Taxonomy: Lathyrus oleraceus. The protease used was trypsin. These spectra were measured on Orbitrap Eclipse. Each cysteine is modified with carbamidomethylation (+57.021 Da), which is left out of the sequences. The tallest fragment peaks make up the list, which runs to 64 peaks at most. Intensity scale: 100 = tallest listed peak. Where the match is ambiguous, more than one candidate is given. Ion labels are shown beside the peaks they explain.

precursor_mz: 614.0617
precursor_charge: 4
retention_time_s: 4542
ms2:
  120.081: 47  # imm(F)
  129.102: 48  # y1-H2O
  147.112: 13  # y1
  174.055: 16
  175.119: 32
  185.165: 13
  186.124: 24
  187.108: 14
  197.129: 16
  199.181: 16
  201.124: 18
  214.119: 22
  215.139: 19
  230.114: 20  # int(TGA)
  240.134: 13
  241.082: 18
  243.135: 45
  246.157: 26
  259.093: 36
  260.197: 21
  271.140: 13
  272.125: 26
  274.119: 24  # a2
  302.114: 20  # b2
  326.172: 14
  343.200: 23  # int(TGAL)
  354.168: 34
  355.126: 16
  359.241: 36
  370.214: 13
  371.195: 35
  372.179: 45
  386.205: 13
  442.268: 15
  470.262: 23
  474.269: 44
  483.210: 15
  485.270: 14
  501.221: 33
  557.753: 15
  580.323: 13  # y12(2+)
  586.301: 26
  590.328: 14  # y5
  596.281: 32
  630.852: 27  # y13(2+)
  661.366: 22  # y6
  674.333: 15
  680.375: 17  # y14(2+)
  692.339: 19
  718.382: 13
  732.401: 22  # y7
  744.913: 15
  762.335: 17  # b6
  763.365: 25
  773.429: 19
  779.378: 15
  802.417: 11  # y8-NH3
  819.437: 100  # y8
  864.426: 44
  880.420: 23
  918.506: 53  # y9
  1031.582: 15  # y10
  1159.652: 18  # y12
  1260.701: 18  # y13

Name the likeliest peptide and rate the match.
DWKNAM[+15.9949]FGGAVTGALVSAASNNKK (99%)

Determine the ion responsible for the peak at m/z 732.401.
m/z 732.401 is identified as y7, representing the last 7 residues (AASNNKK), charge 1+.

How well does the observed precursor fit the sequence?
A theoretical m/z of 614.0615 puts the error at +0.3 ppm.

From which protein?
Outer envelope pore protein 16, chloroplastic (OEP16, Q41050, Pisum sativum), residues 99 to 122.